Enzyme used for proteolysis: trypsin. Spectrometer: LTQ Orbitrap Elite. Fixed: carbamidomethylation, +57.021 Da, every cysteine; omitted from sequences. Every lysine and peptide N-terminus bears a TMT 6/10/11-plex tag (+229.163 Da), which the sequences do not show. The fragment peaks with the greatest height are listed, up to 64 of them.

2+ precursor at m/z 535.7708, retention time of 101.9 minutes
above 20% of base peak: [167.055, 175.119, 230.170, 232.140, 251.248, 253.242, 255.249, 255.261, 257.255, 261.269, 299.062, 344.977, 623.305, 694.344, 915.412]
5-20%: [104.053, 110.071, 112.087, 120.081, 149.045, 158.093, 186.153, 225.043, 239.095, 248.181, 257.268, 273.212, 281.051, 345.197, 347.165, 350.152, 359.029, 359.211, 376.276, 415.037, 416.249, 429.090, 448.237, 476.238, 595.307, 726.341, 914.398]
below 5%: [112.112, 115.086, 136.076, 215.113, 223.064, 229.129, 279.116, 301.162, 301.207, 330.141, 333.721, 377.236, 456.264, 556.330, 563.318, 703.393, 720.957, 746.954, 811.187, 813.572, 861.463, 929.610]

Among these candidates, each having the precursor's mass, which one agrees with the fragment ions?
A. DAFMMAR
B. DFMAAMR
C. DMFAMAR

Chosen: C (DMFAMAR).

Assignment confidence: highly likely, 95%
Matched peaks:
104.053: immonium M
112.087: immonium R-NH3
120.081: immonium F
158.093: y1-NH3
175.119: y1
229.129: y2-NH3
230.170: tag ion
345.197: b1
448.237: y4
476.238: b2
595.307: y5
623.305: b3
694.344: b4
726.341: y6